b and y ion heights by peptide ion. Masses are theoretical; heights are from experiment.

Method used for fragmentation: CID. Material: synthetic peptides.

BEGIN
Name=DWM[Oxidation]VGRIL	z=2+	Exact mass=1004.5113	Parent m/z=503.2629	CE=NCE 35
M/Z          Int.         label
245.186      14           y2
279.192      1            y5++
302.114      34           b2
352.710      16           y6++
381.174      22           b6++
401.287      8            y3
437.716      36           b7++
445.749      18           y7++
449.149      52           b3
458.309      100          y4
548.217      36           b4
557.377      76           y5
605.239      6            b5
704.412      87           y6
761.340      32           b6
874.424      29           b7
890.492      1            y7
END

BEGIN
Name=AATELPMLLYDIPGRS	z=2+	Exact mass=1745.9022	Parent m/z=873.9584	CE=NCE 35
M/Z          Int.         label
244.129      1            b3
262.151      1            y2
319.172      1            y3
373.172      2            b4
416.225      74           y4
486.256      14           b5
517.287      1            y9++
529.309      18           y5
583.309      1            b6
631.334      6            y11++
644.336      20           y6
687.876      5            y12++
714.349      5            b7
752.397      1            y13++
802.921      5            y14++
807.400      40           y7
821.437      12           b15++
827.433      14           b8
838.440      1            y15++
920.484      24           y8
940.517      24           b9
1033.568     7            y9
1103.581     13           b10
1164.608     3            y10
1218.608     16           b11
1261.661     100          y11
1331.692     60           b12
1374.745     6            y12
1428.744     2            b13
1485.766     1            b14
1503.788     1            y13
1604.835     1            y14
1675.872     1            y15
END

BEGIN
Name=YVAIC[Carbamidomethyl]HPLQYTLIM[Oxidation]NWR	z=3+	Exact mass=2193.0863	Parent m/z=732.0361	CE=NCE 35
M/Z          Int.         label
263.139      8            b2
311.642      1            y4++
334.176      3            b3
361.198      3            y2
368.184      3            y5++
372.679      1            b6++
421.205      1            b7++
424.726      2            y6++
447.260      2            b4
475.241      10           y3
475.250      10           y7++
541.776      4            b9++
556.781      2            y8++
607.291      1            b5
620.811      1            y9++
622.277      17           y4
623.308      10           b10++
673.832      20           b11++
677.353      1            y10++
725.879      1            y11++
730.374      1            b12++
735.361      1            y5
744.350      2            b6
786.916      10           b13++
794.409      2            y12++
841.403      1            b7
848.445      11           y6
860.433      11           b14++
874.424      16           y13++
917.455      7            b15++
930.966      12           y14++
949.492      7            y7
954.487      2            b8
966.485      100          y15++
1010.495     6            b16++
1016.019     1            y16++
1082.545     3            b9
1112.556     3            y8
1240.614     1            y9
1245.609     1            b10
1346.656     2            b11
1450.751     1            y11
1459.740     2            b12
END

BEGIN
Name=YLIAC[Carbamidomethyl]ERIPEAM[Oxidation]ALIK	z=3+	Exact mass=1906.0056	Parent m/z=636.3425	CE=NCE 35
M/Z          Int.         label
187.144      1            y3++
260.197      1            y2
277.155      15           b2
296.180      1            y5++
373.281      1            y3
390.239      5            b3
396.220      1            y7++
444.318      1            y4
444.747      29           y8++
453.729      7            b7++
461.276      2            b4
501.289      2            y9++
510.271      13           b8++
558.797      2            b9++
579.339      4            y10++
591.353      2            y5
621.307      5            b5
623.318      2            b10++
643.860      3            y11++
658.837      1            b11++
662.391      2            y6
723.876      16           y12++
732.355      2            b12++
750.349      2            b6
759.394      49           y13++
767.873      2            b13++
791.433      1            y7
815.936      100          y14++
824.415      2            b14++
880.957      1            b15++
888.486      17           y8
906.450      3            b7
1001.570     1            y9
1019.534     9            b8
1116.587     1            b9
END

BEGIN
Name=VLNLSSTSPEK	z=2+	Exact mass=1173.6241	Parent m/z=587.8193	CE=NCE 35
M/Z          Int.         label
213.160      17           b2
276.155      1            y2
281.148      1            y5++
327.203      33           b3
368.180      1            y7++
373.208      25           y3
424.722      1            y8++
440.287      26           b4
460.240      28           y4
481.743      13           y9++
527.319      14           b5
538.285      7            y10++
561.288      14           y5
614.351      3            b6
648.320      35           y6
715.398      6            b7
735.352      100          y7
802.430      8            b8
848.436      26           y8
899.483      1            b9
962.479      89           y9
1028.526     4            b10
1075.563     3            y10
END

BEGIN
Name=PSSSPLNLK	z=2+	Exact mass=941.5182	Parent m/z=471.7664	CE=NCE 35
M/Z          Int.         label
147.113      5            y1
185.092      31           b2
244.166      4            y4++
260.197      7            y2
272.124      6            b3
292.692      10           y5++
336.208      1            y6++
359.156      11           b4
374.240      7            y3
379.724      4            y7++
423.240      2            y8++
456.209      7            b5
487.324      3            y4
569.293      4            b6
584.377      55           y5
671.409      27           y6
683.336      6            b7
758.441      100          y7
796.420      9            b8
845.473      56           y8
END